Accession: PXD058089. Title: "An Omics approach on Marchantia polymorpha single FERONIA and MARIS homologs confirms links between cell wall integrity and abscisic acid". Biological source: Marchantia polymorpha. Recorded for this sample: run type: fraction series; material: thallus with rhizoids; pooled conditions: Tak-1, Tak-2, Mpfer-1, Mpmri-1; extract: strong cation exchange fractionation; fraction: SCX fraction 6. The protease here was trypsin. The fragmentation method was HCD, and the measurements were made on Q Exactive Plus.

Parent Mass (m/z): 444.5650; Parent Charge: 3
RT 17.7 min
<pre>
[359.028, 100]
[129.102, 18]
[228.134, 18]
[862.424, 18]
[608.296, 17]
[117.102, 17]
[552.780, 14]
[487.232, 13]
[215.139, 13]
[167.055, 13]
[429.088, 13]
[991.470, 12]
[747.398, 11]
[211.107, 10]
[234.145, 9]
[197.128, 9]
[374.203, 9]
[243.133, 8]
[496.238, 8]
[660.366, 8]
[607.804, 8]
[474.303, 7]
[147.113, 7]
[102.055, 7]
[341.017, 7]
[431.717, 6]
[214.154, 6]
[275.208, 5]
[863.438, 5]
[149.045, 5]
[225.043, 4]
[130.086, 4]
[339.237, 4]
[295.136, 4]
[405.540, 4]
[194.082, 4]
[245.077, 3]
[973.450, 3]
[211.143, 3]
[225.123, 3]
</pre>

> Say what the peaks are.
  147.11 y1 +K
  275.21 y2 +K
  474.30 y4 +AQ
  660.37 y6 +GE
  747.40 y7 +S
  374.20 y7^2+
  862.42 y8 +D
  431.72 y8^2+
  991.47 y9 +E
  496.24 y9^2+
  552.78 y10^2+ +I
  228.13 b2 +VQ
  129.10 y1-H2O
  130.09 y1-NH3
  973.45 y9-H2O
  487.23 y9-H2O^2+
  607.80 y11-H2O^2+
  608.30 y11-NH3^2+
  211.11 b2-NH3
  215.14 int. IE-CO
  225.12 int. IE-H2O
  243.13 int. IE
  245.08 int. ED
  102.06 imm E

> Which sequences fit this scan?
VQIEDSGEAQKK
Conf.: near certain, 99%

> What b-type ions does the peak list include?
b2.

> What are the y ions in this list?
y1, y2, y4, y6, y7, y8, y9 and y10.